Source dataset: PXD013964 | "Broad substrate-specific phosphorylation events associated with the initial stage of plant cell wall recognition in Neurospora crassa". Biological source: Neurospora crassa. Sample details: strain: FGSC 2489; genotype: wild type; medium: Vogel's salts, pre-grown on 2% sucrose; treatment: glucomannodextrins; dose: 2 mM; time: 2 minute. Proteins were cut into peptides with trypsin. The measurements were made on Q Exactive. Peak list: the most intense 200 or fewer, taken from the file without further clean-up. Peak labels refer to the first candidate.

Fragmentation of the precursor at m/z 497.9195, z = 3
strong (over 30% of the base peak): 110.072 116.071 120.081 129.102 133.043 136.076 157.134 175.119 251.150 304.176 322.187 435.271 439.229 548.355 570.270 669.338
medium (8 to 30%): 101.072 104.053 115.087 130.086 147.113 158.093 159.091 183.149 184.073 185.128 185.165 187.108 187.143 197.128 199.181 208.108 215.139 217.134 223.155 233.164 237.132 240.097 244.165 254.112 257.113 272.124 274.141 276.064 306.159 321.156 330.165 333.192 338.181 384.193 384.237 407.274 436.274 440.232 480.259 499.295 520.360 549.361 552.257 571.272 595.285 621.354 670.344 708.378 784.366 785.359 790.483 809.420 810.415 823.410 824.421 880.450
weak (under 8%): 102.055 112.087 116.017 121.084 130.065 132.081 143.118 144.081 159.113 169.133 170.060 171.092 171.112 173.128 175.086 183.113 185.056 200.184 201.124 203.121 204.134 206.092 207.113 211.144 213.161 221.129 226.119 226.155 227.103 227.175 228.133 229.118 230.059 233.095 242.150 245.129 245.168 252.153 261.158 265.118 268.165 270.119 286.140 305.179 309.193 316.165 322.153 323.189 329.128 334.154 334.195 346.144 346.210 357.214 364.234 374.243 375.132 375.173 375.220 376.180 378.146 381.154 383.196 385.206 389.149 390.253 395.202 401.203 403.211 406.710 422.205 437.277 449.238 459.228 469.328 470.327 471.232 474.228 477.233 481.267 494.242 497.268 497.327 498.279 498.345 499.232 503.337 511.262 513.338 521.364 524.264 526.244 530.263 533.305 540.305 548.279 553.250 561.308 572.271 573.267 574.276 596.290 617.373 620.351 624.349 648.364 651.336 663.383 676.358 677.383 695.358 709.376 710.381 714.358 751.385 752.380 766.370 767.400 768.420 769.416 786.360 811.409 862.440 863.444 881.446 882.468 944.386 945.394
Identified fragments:
b4: 435.271
y4: 570.270
imm. H: 110.072
b2: 251.150
y1: 175.119
imm. C(cam): 133.043
imm. Y: 136.076
b3: 322.187
y3: 439.229
int(LA-CO): 157.134
b5: 548.355
b3-H2O: 304.176
y5: 669.338
y6: 784.366
b7: 823.410
a2: 223.155
y4+i: 571.272
int(LL-CO): 199.181
b4+i: 436.274
int(LA): 185.128
int(C(+57.02)D): 276.064
imm. M: 104.053
y2-NH3: 321.156
y2: 338.181
y1-NH3: 158.093
y5+i: 670.344
b5+i: 549.361
a5: 520.360
a4: 407.274
y4-H2O: 552.257
y3+i: 440.232
y4+2i: 572.271
imm. R-NH3: 112.087
int(LL): 227.175
int(TY): 265.118
b3+i: 323.189
y3-NH3: 422.205
int(LL-CO)+i: 200.184
int(LC(+57.02)D): 389.149
b2+i: 252.153
int(MT): 233.095
a5+i: 521.364
b3-H2O+i: 305.179
int(DVM): 346.144
int(C(+57.02)DV): 375.132
b4+2i: 437.277
Proposed peptides:
- HLALLC(+57.02)DVMTYR - near certain
Modifications: carbamidomethylation on C6
Formula: C65H106N18O18S2
Calculated mass: 1490.7374 Da
Cleavages seen: 10 of 11
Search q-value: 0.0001
Organism: Neurospora crassa
Observed mass: 1490.737 Da
Order not fixed by the main ion series: H1-L2